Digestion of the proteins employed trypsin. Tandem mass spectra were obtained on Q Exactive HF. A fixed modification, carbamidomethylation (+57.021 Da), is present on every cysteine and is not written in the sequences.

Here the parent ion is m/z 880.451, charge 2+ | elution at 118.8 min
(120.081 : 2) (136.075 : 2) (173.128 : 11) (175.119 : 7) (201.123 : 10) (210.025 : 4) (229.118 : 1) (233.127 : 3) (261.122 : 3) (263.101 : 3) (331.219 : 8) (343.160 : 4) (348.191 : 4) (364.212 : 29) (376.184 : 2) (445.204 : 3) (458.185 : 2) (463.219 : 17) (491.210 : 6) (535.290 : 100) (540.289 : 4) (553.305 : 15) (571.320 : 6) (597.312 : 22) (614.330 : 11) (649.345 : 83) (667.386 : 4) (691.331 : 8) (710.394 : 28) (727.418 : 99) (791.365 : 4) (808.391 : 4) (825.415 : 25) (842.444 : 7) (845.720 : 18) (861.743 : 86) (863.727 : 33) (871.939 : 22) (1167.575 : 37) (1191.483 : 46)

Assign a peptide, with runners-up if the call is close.
SIFDIDNIDIGPERR
P(correct): 99%

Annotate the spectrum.
535.29 (y9²⁺), 727.42 (y6), 649.35 (y11²⁺), 1167.58 (y10-NH3), 710.39 (y6-NH3), 825.42 (y7-NH3), 597.31 (y5-NH3), 871.94 (prec-NH3²⁺), 463.22 (b4), 173.13 (a2), 614.33 (y5), 201.12 (b2), 331.22 (y2), 691.33 (b6), 842.44 (y7), 175.12 (y1), 491.21 (internal FDID), 343.16 (internal IDN), 348.19 (b3), 540.29 (y4-NH3), 445.20 (b4-H2O), 263.10 (internal FD), 120.08 (F immonium), 376.18 (internal IFD), 458.19 (internal DIDN), 229.12 (internal DI)

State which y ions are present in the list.
y1, y2, y5, y6, y7, y9 and y11.

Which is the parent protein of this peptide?
Betaine lipid synthase (BTA1, Q6DN05), residues 220 to 234.

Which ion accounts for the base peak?
You are looking at y9²⁺ at m/z 535.290, which corresponds to the last 9 residues (NIDIGPERR), charge 2+.